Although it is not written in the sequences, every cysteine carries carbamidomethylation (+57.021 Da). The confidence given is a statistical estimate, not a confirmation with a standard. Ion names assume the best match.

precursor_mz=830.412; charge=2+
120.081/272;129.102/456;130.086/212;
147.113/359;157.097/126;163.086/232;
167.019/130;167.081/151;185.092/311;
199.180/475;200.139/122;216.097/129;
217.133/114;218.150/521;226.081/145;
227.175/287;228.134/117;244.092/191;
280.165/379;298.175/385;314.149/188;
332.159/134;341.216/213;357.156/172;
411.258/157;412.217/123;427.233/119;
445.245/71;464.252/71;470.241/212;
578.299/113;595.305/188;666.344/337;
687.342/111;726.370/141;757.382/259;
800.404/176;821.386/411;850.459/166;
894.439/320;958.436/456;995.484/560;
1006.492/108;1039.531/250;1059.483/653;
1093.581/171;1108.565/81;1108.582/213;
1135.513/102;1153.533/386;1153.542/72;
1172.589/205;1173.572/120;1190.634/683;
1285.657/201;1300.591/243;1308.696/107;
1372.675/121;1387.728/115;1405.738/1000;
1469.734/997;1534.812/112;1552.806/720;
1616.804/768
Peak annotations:
immonium F 120.081
y1-H2O+ 129.102
y1-NH3+ 130.086
y1+ 147.113
a1+ 163.086
y2-H2O+ 200.139
y2+ 218.150
internal PSL-H2O 280.165
internal PSL 298.175
b3-H2O+ 357.156
internal PSLL 411.258
y4+ 464.252
b4-H2O+ 470.241
y5+ 578.299
y13-H2O++ 726.370
y7-CH4SO+ 757.382
y7+ 821.386
y8-CH4SO+ 894.439
y8+ 958.436
y9-CH4SO+ 995.484
y9+ 1059.483
y10-CH4SO+ 1108.565
y10+ 1172.589
y11+ 1285.657
y12-CH4SO+ 1308.696
y12+ 1372.675
y13-CH4SO+ 1405.738
y13+ 1469.734
Putative peptide: [Carbamyl]-FPSLLTHNENM[Oxidation]VAK, strong, 90%
Theoretical neutral mass: 1658.8086 Da
Share of listed intensity explained: 53%
Cleavages seen: 11 of 13
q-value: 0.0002
Species: Homo sapiens
Stretches of unproven order: N8-E9, M11-V12

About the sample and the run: Species of origin: Homo sapiens. Sample details: strain: peripheral blood mononuclear cells; material: whole cell lysate; extract: affinity pull-down on immobilised UNC0965 (biotinylated UNC0638). The digestion used trypsin. Instrument of acquisition: Q Exactive. Fragment m/z values are singly charged equivalents where a charge could be assigned, and as recorded otherwise.